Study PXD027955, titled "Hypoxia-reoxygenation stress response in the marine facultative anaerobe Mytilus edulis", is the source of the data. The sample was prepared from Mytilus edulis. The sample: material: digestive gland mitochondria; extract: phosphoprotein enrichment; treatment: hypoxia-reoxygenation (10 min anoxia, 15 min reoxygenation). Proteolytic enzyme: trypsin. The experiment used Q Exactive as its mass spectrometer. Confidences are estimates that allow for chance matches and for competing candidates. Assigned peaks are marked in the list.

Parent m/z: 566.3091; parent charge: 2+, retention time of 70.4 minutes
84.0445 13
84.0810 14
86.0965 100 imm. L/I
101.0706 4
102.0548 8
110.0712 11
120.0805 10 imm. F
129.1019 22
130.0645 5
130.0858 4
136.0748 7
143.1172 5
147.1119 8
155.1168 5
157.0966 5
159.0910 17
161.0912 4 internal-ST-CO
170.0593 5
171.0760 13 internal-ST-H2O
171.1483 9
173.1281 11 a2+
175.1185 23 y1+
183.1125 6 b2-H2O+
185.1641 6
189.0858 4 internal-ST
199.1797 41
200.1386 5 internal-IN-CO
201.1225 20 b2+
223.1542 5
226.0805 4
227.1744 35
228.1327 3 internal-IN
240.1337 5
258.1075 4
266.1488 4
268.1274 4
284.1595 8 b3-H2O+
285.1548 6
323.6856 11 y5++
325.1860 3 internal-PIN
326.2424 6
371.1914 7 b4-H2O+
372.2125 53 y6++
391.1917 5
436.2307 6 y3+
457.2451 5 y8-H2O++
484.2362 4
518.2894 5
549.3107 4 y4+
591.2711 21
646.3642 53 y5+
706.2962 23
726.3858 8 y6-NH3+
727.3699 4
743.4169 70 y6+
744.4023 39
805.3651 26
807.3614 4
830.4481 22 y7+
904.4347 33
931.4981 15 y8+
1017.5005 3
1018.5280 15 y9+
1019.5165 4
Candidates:
1. LSTSPPINFR | 99%
Modified residues: none; Molecular formula: C51H82N14O15; Theoretical neutral mass: 1130.6084 Da; Precursor mass error: -4.2 ppm; Protein: Peroxisomal membrane protein PEX16 (MEDL_2328, A0A8S3PVE6); Protein positions: 194-203; Organism: Mytilus edulis; Neutral mass: 1130.604 Da
Probable co-eluting peptide: LLVVDAETDR [z=2] - b2+ 227.1744, b3+ 326.2424, y3+ 391.1917, y5+ 591.2711, y6+ 706.2962, y7+ 805.3651, y8+ 904.4347